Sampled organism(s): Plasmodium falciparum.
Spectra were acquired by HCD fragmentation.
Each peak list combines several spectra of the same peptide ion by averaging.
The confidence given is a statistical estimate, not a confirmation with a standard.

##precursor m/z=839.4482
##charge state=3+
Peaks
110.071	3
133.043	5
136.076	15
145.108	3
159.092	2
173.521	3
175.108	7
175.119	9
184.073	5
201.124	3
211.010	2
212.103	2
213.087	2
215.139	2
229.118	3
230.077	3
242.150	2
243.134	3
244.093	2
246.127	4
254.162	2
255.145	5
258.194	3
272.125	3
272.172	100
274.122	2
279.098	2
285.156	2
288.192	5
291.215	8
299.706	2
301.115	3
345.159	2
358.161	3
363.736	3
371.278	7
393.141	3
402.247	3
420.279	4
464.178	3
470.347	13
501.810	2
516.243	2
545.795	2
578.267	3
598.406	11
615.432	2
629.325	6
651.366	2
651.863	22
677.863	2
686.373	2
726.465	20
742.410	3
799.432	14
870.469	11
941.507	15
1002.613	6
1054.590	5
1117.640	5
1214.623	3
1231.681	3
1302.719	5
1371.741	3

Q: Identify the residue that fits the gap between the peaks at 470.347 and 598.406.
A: The spacing comes out at 128.059. That corresponds to glutamine (Q), residue mass 128.059.

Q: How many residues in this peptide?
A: It contains 21 residues.

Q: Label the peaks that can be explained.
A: y1 (175.119), y2 (272.172), y4 (516.243), y5 (629.325), y6 (742.410), y7 (799.432), y8 (870.469), y9 (941.507), y10 (1054.590), y11 (1214.623), b1 (258.194), b2 (371.278), b3 (470.347), b4 (598.406), b5 (726.465), b7 (1002.613), b8 (1117.640), b9 (1231.681), b10 (1302.719), y2-H2O (254.162), y2-NH3 (255.145), int(DP) (213.087), int(LE-CO) (215.139), int(DN) (230.077), int(QL) (242.150), int(LE) (243.134), int(C(+57.02)I-CO) (246.127), int(C(+57.02)I) (274.122), int(YD) (279.098), int(DNA) (301.115), int(AC(+57.02)I) (345.159), int(LED) (358.161), int(YDN) (393.141), int(YDNA) (464.178), Imm-C(cam) (133.043), Imm-Y (136.076), cleaved tag (145.108)

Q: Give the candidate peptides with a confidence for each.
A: (+144.10)-LLVQQLYDNAC(+57.02)IAAGILEDPR - 99%

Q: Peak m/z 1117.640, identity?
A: m/z 1117.640 is identified as b8, representing the first 8 residues (LLVQQLYD), charge 1+.

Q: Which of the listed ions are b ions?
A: b1, b2, b3, b4, b5, b7, b8, b9 and b10.

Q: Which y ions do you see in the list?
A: y1, y2, y4, y5, y6, y7, y8, y9, y10 and y11.